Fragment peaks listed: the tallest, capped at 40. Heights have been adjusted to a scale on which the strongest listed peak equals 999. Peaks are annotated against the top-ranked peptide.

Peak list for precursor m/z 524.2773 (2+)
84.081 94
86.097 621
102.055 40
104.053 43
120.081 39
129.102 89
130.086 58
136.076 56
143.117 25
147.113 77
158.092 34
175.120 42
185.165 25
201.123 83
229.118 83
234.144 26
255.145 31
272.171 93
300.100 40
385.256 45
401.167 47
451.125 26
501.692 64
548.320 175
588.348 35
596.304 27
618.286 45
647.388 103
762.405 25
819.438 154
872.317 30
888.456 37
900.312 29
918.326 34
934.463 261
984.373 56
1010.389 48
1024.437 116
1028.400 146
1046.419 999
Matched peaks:
m/z 86.10: L/I immonium
m/z 934.46: y8
m/z 548.32: y4
m/z 819.44: y7
m/z 647.39: y5
m/z 272.17: y2
m/z 201.12: a2
m/z 229.12: b2
m/z 136.08: Y immonium
m/z 401.17: b4
m/z 385.26: y3
m/z 175.12: y1
m/z 158.09: y1-NH3
m/z 255.15: y2-NH3
Best match: IS(+27.99)GDVYIPR
How sure: 0.70
Next best: (+27.99)-ISGDVYIPR 0.20
The fragments leave the site open.
Protein: V-type proton ATPase catalytic subunit A (VHA-A, O23654)
Location: 115-123
Species: Arabidopsis thaliana

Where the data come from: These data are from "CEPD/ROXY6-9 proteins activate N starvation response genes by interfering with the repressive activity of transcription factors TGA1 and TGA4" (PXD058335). Origin (species): Arabidopsis thaliana. The sample: strain: Col-0; material: root; treatment: biotin 150 µM, 1 h; extract: streptavidin pull-down of biotinylated proteins. enzyme=trypsin. Instrument: Q Exactive HF. Multiply charged fragments may be listed at their singly charged m/z, since the data were charge-deconvoluted.